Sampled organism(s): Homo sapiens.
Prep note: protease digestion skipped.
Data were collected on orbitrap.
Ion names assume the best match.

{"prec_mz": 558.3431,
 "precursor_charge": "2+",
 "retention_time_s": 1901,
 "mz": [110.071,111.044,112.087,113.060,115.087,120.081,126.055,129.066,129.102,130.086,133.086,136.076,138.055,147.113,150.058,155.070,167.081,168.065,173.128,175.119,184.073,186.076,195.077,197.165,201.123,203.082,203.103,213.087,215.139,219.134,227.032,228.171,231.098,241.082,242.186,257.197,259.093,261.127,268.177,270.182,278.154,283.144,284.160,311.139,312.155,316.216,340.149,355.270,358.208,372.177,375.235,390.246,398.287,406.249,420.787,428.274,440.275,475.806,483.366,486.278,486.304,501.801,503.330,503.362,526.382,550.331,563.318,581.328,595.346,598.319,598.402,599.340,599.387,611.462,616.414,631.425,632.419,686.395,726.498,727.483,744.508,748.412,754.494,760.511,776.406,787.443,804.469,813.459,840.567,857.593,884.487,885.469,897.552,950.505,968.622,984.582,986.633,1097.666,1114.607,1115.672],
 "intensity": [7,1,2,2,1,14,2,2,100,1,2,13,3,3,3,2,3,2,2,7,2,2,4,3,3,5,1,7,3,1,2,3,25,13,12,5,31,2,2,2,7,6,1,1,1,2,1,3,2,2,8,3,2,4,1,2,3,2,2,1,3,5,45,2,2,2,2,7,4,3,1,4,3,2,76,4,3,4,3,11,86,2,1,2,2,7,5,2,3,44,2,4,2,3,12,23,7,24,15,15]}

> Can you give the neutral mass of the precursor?
From (m/z − 1.00728) × 2 we get 1114.672 Da.

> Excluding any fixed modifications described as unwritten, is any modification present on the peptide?
None.

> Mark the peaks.
- 219.13: y2
- 375.24: y3
- 503.33: y4
- 616.41: y5
- 744.51: y6
- 857.59: y7
- 986.63: y8
- 259.09: b2
- 372.18: b3
- 897.55: b7
- 984.58: b8
- 201.12: y2-18
- 358.21: y3-17
- 486.30: y4-17
- 598.40: y5-18
- 599.39: y5-17
- 726.50: y6-18
- 727.48: y6-17
- 840.57: y7-17
- 420.79: y7-17(2+)
- 968.62: y8-18
- 241.08: b2-18
- 595.35: b5-18
- 440.28: b7-18(2+)
- 231.10: a2
- 1115.67: parent
- 242.19: internal-LK
- 355.27: internal-LKI
- 398.29: internal-IKR
- 483.37: internal-LKIK
- 526.38: internal-KIKR
- 112.09: imm R-17

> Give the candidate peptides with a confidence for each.
EELKIKRSL (0.99)
Further peaks fit a co-eluting peptide: EEVKLIKKM [z=2] - y1 150.06, y2 278.15, y3 406.25, b5 599.34, y5 632.42, y6 760.51